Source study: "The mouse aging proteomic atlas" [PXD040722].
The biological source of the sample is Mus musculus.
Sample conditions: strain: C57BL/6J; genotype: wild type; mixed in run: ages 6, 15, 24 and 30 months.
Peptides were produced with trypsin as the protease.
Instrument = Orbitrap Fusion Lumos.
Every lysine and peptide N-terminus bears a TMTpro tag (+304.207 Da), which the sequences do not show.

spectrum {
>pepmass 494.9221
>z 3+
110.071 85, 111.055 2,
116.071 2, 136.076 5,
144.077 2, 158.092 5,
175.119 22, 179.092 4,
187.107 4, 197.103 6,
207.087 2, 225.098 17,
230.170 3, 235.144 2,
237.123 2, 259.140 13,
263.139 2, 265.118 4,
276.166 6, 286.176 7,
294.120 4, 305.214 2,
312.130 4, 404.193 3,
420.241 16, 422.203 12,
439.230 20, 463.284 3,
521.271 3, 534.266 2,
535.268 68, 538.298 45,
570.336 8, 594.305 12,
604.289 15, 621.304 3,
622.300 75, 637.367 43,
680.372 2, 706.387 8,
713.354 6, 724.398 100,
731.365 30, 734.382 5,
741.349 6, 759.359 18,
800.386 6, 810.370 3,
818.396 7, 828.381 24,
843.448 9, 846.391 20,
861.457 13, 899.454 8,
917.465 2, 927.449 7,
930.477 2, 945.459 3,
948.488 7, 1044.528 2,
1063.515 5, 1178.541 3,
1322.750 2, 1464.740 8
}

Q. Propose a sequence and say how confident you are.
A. DDSHSVVYTR
Chance of being right: 99%
Competing matches: none found

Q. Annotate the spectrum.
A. Imm-H 110.071; Imm-Y 136.076; y1-NH3 158.092; y1 175.119; internal SV 187.107; internal SH-CO 197.103; internal SH-H2O 207.087; internal SH 225.098; internal VY-CO 235.144; internal YT-CO 237.123; y2-NH3 259.140; internal VY 263.139; internal YT 265.118; y2 276.166; internal SVV 286.176; internal SHS-H2O 294.120; whole tag 305.214; internal SHS 312.130; b1 420.241; y3-NH3 422.203; y3 439.230; y4-NH3 521.271; b2 535.268; y4 538.298; a3 594.305; b3 622.300; y5 637.367; y6-H2O 706.387; y6 724.398; a4 731.365; b4-H2O 741.349; b4 759.359; a5 818.396; b5-H2O 828.381; y7-H2O 843.448; b5 846.391; y7 861.457; a6 917.465; b6-H2O 927.449; y8-H2O 930.477; b6 945.459; y8 948.488; b7 1044.528; y9 1063.515